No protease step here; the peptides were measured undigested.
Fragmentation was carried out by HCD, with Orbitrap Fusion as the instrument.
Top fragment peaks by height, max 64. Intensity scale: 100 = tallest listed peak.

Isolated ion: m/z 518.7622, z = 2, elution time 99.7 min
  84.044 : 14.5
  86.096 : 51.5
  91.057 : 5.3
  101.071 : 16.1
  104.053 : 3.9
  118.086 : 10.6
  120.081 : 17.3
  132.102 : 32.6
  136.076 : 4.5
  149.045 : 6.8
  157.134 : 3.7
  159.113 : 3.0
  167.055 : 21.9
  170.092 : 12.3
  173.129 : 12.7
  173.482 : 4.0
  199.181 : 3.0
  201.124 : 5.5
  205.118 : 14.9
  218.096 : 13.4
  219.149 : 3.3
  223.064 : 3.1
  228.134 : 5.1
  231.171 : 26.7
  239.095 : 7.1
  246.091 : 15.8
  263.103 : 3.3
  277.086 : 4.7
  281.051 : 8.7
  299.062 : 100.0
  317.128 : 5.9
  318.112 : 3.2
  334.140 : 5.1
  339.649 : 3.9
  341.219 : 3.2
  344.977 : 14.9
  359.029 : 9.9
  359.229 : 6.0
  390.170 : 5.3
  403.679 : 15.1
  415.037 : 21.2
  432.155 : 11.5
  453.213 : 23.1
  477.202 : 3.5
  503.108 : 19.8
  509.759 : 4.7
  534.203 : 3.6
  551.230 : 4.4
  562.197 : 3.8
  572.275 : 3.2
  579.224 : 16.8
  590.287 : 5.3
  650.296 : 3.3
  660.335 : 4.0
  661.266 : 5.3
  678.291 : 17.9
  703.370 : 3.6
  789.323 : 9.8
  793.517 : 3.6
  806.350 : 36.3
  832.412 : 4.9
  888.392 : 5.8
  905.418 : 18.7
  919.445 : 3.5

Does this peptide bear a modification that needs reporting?
No modification to report.

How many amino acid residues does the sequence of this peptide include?
Residues: 9.

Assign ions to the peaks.
132.102  y1 +L
231.171  y2 +V
359.229  y3 +Q
246.091  b2 +NM
317.128  b3 +A
432.155  b4 +D
579.224  b5 +F
678.291  b6 +V
806.350  b7 +Q
905.418  b8 +V
341.219  y3-H2O
703.370  y6-NH3
562.197  b5-NH3
661.266  b6-NH3
789.323  b7-NH3
888.392  b8-NH3
218.096  a2
551.230  a5
650.296  a6
509.759  precursor-H2O 2+
228.134  int VQ
263.103  int DF
318.112  int MAD
334.140  int ADF
84.044  imm(Q-NH3)
86.096  imm(L/I)
101.071  imm(Q)
104.053  imm(M)
120.081  imm(F)

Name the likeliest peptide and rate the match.
NMADFVQVL
P(correct): 99%
Other candidates: none close
Probably mixed in: SIM(+15.99)ELLESV, 2+, precursor 518.77. Ions: y1 118.086, b2 201.124, y2 205.118, b4 477.202, b5 590.287, b7 832.412, b8 919.445